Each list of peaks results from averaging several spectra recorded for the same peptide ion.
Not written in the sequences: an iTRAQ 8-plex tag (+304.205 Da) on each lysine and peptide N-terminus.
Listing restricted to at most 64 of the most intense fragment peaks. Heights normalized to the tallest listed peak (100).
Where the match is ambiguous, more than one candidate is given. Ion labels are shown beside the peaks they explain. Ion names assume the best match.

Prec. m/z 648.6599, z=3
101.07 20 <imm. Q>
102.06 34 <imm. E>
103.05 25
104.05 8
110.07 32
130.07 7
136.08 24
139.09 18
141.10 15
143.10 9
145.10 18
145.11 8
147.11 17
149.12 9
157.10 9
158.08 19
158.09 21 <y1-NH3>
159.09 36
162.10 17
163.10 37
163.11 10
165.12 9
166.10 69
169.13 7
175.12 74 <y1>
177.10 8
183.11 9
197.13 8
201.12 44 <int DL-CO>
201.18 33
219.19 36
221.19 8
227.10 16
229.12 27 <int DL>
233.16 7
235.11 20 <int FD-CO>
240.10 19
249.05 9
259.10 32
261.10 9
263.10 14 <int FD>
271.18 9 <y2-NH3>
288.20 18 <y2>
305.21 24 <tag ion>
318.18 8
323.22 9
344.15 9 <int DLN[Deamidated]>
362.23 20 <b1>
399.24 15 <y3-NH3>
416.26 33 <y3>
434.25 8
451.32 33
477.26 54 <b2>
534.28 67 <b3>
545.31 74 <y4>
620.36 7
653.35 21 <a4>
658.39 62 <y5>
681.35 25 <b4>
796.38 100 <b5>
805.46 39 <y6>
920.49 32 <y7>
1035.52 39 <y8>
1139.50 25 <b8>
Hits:
1. GDGFDLN[Deamidated]DFLEQLR 0.99
Elemental formula: C79[13C]7H130N21[15N]O29
Calculated mass: 1942.9579 Da
Backbone bonds with an ion: 13 of 13
Protein match: Signal recognition particle protein (ffh, P0AGD7)
Position in protein: 326-339
Species: Escherichia coli
Residues the ladder does not order: none

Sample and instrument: The biological material was derived from Escherichia coli. Precursors were fragmented using HCD.